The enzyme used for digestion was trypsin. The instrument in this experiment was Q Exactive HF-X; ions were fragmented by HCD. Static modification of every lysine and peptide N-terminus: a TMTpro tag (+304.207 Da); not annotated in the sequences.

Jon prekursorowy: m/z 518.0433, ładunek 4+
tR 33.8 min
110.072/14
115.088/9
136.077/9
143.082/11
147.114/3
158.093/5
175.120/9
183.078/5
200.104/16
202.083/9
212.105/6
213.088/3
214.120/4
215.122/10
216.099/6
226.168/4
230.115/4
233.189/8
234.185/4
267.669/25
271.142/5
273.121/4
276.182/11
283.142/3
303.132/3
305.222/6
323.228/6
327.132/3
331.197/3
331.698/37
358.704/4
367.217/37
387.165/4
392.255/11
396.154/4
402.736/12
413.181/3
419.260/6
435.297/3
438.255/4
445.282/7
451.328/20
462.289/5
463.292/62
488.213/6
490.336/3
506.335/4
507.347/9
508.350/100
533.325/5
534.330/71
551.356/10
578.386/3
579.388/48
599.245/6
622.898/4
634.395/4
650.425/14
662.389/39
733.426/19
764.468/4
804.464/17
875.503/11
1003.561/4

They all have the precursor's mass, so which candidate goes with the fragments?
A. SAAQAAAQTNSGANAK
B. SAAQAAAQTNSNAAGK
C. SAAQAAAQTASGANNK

Candidate B.

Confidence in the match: very high, 99%
Peak assignments: 451.328 [y1], 226.168 [y1++], 508.350 [y2], 579.388 [y3], 650.425 [y4], 764.468 [y5], 392.255 [b1], 463.292 [b2], 534.330 [b3], 662.389 [b4], 733.426 [b5], 804.464 [b6], 875.503 [b7], 1003.561 [b8], 490.336 [y2-H2O], 445.282 [b2-H2O], 435.297 [a2], 506.335 [a3], 634.395 [a4], 115.088 [internal AA-CO], 143.082 [internal AA], 200.104 [internal AQ], 202.083 [internal NS], 212.105 [internal QT-H2O], 214.120 [internal AAA], 216.099 [internal TN], 230.115 [internal QT], 271.142 [internal AAQ], 273.121 [internal SNA], 303.132 [internal TNS], 387.165 [internal NSNA]